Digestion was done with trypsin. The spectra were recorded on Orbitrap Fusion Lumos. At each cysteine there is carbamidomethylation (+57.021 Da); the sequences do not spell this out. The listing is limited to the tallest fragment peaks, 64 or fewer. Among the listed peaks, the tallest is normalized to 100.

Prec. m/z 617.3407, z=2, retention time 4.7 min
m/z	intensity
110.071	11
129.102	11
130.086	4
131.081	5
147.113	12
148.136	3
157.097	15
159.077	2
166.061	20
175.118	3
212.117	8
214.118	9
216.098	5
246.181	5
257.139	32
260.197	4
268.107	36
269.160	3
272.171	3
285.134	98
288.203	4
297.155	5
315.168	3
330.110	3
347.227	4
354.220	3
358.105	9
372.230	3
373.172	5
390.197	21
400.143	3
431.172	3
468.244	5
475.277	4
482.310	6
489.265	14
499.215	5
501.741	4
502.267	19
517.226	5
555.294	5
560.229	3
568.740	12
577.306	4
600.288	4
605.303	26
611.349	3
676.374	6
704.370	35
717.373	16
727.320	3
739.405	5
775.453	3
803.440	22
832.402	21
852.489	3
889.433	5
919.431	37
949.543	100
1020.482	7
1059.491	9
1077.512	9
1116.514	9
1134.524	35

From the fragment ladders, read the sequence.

The precursor at m/z 617.3407 with charge 2+ has a neutral mass of 1232.667 Da.

The y-ion series, read from the C-terminus, with a start of 19.018 (water plus a proton):
y1 147.113: +128.095 = K
y2 246.181: +99.068 = V
y4 482.310: +236.129 = a gap (could be H + V, in either order)
y5 611.349: +129.039 = E
y6 739.405: +128.056 = Q
y7 852.489: +113.084 = L/I
y8 949.543: +97.054 = P
Last y ion to MH+: 284.13 = a gap (could be F + H, in either order)

b ladder from the N-terminus, baseline proton = 1.007:
b2 285.134: +284.127 = a gap (could be F + H, in either order)
b? 889.433: +604.299 = residues left unassigned
Last b -> MH+ - H2O (whole peptide): 326.23 = residues left unassigned

b 889.433 plus y 482.310 differs from the neutral mass plus two protons by 137.06 = H
b 889.433 plus y 246.181 differs from the neutral mass plus two protons by 99.07 = V

Sequence with mass gaps: (284.127 Da)PLQEHVVK. Mass does not tell L from I, so L stands for either.

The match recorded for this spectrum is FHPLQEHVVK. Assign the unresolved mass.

- FH: calculated 284.127, observed 284.127
Whole peptide: calculated 1232.667 Da, measured 1232.667.

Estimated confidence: very strong
Explained peaks:
imm H 110.071
y1-H2O 129.102
y1-NH3 130.086
y1 147.113
y2 246.181
a2 257.139
b2 285.134
int PLQE 468.244
y8++ 475.277
y4 482.310
int PLQEH 605.303
y5 611.349
int PLQEHV 704.370
y6 739.405
y7 852.489
b7 889.433
y8 949.543